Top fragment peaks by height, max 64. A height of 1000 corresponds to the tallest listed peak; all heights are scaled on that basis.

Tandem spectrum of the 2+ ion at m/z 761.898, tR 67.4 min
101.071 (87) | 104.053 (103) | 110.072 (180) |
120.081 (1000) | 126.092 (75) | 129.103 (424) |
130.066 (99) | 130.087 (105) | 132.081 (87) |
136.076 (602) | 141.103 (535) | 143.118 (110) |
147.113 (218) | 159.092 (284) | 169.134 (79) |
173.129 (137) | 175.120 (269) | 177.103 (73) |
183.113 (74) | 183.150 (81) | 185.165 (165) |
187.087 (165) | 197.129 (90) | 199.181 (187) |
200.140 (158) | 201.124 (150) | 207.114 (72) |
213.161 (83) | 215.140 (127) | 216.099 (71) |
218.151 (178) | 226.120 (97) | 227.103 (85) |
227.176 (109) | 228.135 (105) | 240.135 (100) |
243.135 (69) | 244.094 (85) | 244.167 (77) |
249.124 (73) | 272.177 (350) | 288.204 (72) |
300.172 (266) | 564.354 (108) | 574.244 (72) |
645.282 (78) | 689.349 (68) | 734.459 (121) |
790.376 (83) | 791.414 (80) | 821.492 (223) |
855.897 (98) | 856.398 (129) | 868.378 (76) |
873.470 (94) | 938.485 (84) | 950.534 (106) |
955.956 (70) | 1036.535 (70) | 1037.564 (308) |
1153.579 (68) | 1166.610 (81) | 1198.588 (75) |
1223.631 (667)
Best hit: LWGESESGIYLLR
Est. probability: 99%
PTMs: none | Calculated monoisotopic mass: 1521.7827 Da | Share of listed intensity explained: 34% | Cleavages seen: 9 of 12 | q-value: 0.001 | Specificity: one end was not made by the enzyme
Matched peaks:
101.071 (87) ? | 104.053 (103) ? | 110.072 (180) ? |
120.081 (1000) ? | 126.092 (75) ? | 129.103 (424) ? |
130.066 (99) ? | 130.087 (105) ? | 132.081 (87) ? |
136.076 (602) Imm-Y | 141.103 (535) ? | 143.118 (110) ? |
147.113 (218) ? | 159.092 (284) Imm-W | 169.134 (79) ? |
173.129 (137) ? | 175.120 (269) y1 | 177.103 (73) ? |
183.113 (74) ? | 183.150 (81) ? | 185.165 (165) ? |
187.087 (165) ? | 197.129 (90) ? | 199.181 (187) ? |
200.140 (158) ? | 201.124 (150) ? | 207.114 (72) ? |
213.161 (83) ? | 215.140 (127) ? | 216.099 (71) ? |
218.151 (178) ? | 226.120 (97) ? | 227.103 (85) ? |
227.176 (109) ? | 228.135 (105) ? | 240.135 (100) ? |
243.135 (69) ? | 244.094 (85) ? | 244.167 (77) ? |
249.124 (73) ? | 272.177 (350) a2 | 288.204 (72) y2 |
300.172 (266) b2 | 564.354 (108) y4 | 574.244 (72) ? |
645.282 (78) ? | 689.349 (68) ? | 734.459 (121) y6 |
790.376 (83) ? | 791.414 (80) ? | 821.492 (223) y7 |
855.897 (98) ? | 856.398 (129) ? | 868.378 (76) ? |
873.470 (94) ? | 938.485 (84) ? | 950.534 (106) y8 |
955.956 (70) ? | 1036.535 (70) ? | 1037.564 (308) y9 |
1153.579 (68) ? | 1166.610 (81) y10 | 1198.588 (75) ? |
1223.631 (667) y11

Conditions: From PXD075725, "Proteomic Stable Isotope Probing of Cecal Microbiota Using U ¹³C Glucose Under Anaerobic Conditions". Conditions of this sample: organism: mouse cecal microbiota; treatment: 100% U-13C glucose labelling; medium: deoxygenated M9 medium with 0.3 g/L sodium thioglycolate; setting: anaerobic incubation. The proteins had been digested by trypsin. Which instrument and fragmentation? Orbitrap Fusion Lumos and HCD.